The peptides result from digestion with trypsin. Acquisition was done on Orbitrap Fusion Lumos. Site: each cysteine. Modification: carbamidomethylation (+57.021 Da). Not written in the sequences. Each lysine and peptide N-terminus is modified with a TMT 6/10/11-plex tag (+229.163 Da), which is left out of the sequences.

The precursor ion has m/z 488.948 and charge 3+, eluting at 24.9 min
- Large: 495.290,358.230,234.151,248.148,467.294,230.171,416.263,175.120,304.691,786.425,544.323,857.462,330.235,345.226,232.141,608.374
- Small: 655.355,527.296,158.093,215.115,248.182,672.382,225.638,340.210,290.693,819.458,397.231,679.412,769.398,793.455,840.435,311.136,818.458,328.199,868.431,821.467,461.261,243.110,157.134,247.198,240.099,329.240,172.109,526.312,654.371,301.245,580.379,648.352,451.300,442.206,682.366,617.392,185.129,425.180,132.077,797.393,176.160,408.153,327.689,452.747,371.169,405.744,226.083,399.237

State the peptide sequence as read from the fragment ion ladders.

The precursor, m/z 488.948 with charge state 3+, has neutral mass 1463.822 Da.

y series, read from the C-terminus, starting from water plus a proton (19.018):
y1 175.120: +156.102 = R
y2 232.141: +57.021 = G
y3 345.226: +113.085 = L/I
y4 416.263: +71.037 = A
y5 544.323: +128.060 = Q
y6 672.382: +128.059 = Q
y7 786.425: +114.043 = N
y8 857.462: +71.037 = A
Subtracting the last y ion from MH+: 607.37 = residues left unassigned

Series: b; read from: N-terminus; start: a proton (1.007):
b1 358.230: +357.223 = Q with the terminal +229.16
b2 495.290: +137.060 = H
b3 608.374: +113.084 = L/I
b4 679.412: +71.038 = A
b5 793.455: +114.043 = N

The peptide QHLANQQALGR is the match, with a theoretical mass of 1463.816 Da. Caveat: nothing in these steps tells L from I.

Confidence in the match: firm
Peaks accounted for: 157.134 int LA-CO, 158.093 y1-NH3, 175.120 y1, 185.129 int LA, 215.115 y2-NH3, 230.171 cleaved tag, 232.141 y2, 243.110 int NQ, 248.148 b2 2+, 304.691 b3 2+, 328.199 y3-NH3, 330.235 a1, 340.210 b4 2+, 345.226 y3, 358.230 b1, 371.169 int NQQ, 397.231 b5 2+, 399.237 y4-NH3, 416.263 y4, 442.206 int ANQQ, 452.747 b6-NH3 2+, 461.261 b6 2+, 467.294 a2, 495.290 b2, 527.296 y5-NH3, 544.323 y5, 580.379 a3, 608.374 b3, 655.355 y6-NH3, 672.382 y6, 679.412 b4, 769.398 y7-NH3, 786.425 y7, 793.455 b5, 840.435 y8-NH3, 857.462 y8